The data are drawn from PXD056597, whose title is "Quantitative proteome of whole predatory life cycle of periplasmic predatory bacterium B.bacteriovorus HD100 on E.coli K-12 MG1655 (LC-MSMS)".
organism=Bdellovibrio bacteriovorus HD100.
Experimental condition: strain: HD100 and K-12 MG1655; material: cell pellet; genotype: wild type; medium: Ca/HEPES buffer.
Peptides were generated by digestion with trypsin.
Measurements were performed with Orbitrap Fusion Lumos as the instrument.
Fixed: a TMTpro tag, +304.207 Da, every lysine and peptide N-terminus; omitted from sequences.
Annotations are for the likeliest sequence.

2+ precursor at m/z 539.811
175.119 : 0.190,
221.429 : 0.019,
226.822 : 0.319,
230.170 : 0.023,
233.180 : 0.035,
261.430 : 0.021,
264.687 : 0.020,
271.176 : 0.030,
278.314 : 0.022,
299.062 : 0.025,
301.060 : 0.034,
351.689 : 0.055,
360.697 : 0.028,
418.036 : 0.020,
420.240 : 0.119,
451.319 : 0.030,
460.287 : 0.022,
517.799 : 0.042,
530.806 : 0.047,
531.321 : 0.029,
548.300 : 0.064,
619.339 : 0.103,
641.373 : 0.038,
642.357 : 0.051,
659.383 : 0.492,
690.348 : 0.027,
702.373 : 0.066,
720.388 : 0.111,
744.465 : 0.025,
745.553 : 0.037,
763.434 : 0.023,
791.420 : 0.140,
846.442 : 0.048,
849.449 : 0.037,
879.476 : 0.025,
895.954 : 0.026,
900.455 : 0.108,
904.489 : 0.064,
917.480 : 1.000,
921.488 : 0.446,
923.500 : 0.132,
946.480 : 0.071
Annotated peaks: 175.119 = y1+ +R | 460.287 = y4+ +TAL | 531.321 = y5+ +A | 659.383 = y6+ +Q | 420.240 = b1+ +D | 548.300 = b2+ +Q | 619.339 = b3+ +A | 720.388 = b4+ +T | 791.420 = b5+ +A | 271.176 = y2-NH3+ | 641.373 = y6-H2O+ | 642.357 = y6-NH3+ | 702.373 = b4-H2O+ | 530.806 = prec-H2O++
Call: DQATALR
Certainty: confident
Mods: only the fixed ones
Molecular formula: C39[13C]7H80N12[15N]2O15
Intensity explained: 35%
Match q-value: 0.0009
Protein match: Lipoprotein (Bd1231, Q6MNL7)
Species: Bdellovibrio bacteriovorus
Order not shown by the fragments: none